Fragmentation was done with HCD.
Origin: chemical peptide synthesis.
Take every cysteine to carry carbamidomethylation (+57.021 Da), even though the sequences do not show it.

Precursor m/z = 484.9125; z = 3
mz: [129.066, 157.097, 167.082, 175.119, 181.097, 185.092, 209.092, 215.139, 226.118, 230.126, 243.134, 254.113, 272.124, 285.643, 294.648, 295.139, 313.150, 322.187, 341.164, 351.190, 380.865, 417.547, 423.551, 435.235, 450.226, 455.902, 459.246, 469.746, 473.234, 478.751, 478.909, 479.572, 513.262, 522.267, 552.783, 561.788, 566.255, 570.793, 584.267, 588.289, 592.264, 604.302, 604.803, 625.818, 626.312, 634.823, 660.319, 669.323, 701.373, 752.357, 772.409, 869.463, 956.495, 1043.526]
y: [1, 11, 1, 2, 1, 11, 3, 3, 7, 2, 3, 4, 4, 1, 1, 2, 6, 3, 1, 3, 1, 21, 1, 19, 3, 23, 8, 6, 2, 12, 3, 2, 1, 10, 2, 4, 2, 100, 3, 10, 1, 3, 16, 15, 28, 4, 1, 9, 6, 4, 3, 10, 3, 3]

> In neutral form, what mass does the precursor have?
1451.716 Da, obtained as 3 × (m/z − 1.00728).

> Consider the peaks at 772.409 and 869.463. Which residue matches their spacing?
Observed difference: 97.054. Matching residue: proline (P). Residue mass: 97.053.

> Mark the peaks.
157.10,a2
167.08,b2-H2O
175.12,y1
185.09,b2
215.14,internal-LE-CO
226.12,internal-PQ
230.13,y3²⁺
243.13,internal-LE
254.11,internal-PSS-H2O
272.12,internal-PSS
285.64,y4-H2O²⁺
294.65,y4²⁺
295.14,b3-H2O
313.15,b3
322.19,y2
351.19,y5²⁺
380.87,y10³⁺
423.55,y11³⁺
435.24,y7²⁺
455.90,y12³⁺
459.25,y3
469.75,y8-H2O²⁺
478.75,y8²⁺
478.91,precursor-H2O³⁺
513.26,y9-H2O²⁺
522.27,y9²⁺
561.79,y10-H2O²⁺
566.26,b6-H2O
570.79,y10²⁺
584.27,b6
588.29,y4
625.82,y11-H2O²⁺
626.31,y11-NH3²⁺
634.82,y11²⁺
701.37,y5
752.36,b8
772.41,y6
869.46,y7
956.50,y8
1043.53,y9

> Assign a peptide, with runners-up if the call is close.
#1 SPQPSSPALEHFR - 0.99